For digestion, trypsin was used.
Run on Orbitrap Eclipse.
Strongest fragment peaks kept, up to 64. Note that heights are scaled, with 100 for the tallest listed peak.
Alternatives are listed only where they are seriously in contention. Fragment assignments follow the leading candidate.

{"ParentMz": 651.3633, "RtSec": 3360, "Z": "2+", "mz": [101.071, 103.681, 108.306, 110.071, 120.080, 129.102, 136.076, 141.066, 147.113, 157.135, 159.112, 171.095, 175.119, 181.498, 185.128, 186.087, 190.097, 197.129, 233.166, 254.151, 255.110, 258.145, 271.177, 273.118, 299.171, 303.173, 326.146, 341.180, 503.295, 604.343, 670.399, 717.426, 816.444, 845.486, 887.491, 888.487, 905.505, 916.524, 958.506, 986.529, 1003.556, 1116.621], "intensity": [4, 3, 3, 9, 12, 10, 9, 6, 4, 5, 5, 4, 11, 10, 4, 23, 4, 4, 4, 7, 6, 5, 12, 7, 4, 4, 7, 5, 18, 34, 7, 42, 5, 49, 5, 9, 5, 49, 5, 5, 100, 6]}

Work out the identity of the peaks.
y1+ +R (175.119); y2+ +Q (303.173); y4+ +SL (503.295); y5+ +T (604.343); y6+ +L (717.426); y7+ +Q (845.486); y8+ +A (916.524); y9+ +S (1003.556); b3+ +GGA (186.087); b4+ +L (299.171); y9-NH3+ (986.529); a4+ (271.177); AL-CO internal (157.135); AL internal (185.128); imm Q (101.071)

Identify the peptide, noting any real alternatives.
GGALSAQLTSLQR 99%

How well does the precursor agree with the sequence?
Against the calculated m/z of 651.3622, the error is +1.6 ppm.

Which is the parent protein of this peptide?
Ribosome biogenesis protein NOP53 (TGME49_263440, S8F4Y5), residues 547 to 559.